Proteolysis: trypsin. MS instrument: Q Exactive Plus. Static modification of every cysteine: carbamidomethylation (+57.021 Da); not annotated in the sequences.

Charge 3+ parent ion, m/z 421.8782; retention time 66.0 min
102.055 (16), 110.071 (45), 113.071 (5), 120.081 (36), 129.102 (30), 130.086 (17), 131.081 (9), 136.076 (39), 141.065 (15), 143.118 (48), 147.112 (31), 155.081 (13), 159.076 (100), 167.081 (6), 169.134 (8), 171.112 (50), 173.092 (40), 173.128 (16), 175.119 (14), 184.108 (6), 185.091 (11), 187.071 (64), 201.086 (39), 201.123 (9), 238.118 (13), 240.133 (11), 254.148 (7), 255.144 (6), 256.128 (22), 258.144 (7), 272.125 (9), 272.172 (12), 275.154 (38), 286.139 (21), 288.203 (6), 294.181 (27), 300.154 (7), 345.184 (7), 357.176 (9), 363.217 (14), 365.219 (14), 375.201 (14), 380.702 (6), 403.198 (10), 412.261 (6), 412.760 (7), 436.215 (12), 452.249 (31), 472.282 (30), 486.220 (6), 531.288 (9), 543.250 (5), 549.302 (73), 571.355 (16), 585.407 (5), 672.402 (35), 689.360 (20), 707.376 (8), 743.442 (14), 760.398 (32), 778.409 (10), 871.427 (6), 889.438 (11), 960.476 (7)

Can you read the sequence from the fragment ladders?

The precursor at m/z 421.8782, charge 3+, has a neutral mass of 1262.613 Da.

y series read C-terminus first; origin at water plus a proton (19.018):
y1 147.112: +128.094 = K
y2 294.181: +147.069 = F
y3 365.219: +71.038 = A
y4 452.249: +87.030 = S
y5 549.302: +97.053 = P
y7 707.376: +158.074 = a gap consistent with A + S, or G + T
y8 778.409: +71.033 = A
From: last y ion; to: whole peptide (MH+); difference: 485.21 = residues not identified by this step

b series | from N-terminus | start H+ (1.007):
b ion 187.071: +186.064 = a gap consistent with W, or A + D, or E + G
b ion 286.139: +99.068 = V
b ion 357.176: +71.037 = A
b ion 486.220: +129.044 = E

Sequence with mass gaps: <186.064>VAEA<158.074>PSAFK.

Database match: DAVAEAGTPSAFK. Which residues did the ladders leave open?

DA weighs 186.064, for the gap of 186.064.
GT weighs 158.069, for the gap of 158.074.
Calculated mass 1262.614 Da; observed 1262.613 Da.

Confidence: 0.99
Assigned peaks: {"imm(E)": 102.06, "imm(F)": 120.08, "y(1)-H2O": 129.10, "y(1)-NH3": 130.09, "int AV-CO": 143.12, "y(1)": 147.11, "a(2)": 159.08, "int PS-H2O": 167.08, "int AV": 171.11, "int AE-CO": 173.09, "int PS": 185.09, "b(2)": 187.07, "int AE": 201.09, "int GTP-H2O": 238.12, "int GTP": 256.13, "a(3)": 258.14, "int AEA": 272.13, "y(5) 2+": 275.15, "b(3)": 286.14, "y(2)": 294.18, "int VAE": 300.15, "y(7)-H2O 2+": 345.18, "b(4)": 357.18, "y(3)": 365.22, "y(8)-H2O 2+": 380.70, "int PSAF": 403.20, "y(4)": 452.25, "b(5)": 486.22, "y(5)-H2O": 531.29, "y(5)": 549.30, "y(7)-H2O": 689.36, "y(7)": 707.38, "y(8)-H2O": 760.40, "y(8)": 778.41, "y(9)-H2O": 889.44, "y(10)-H2O": 960.48}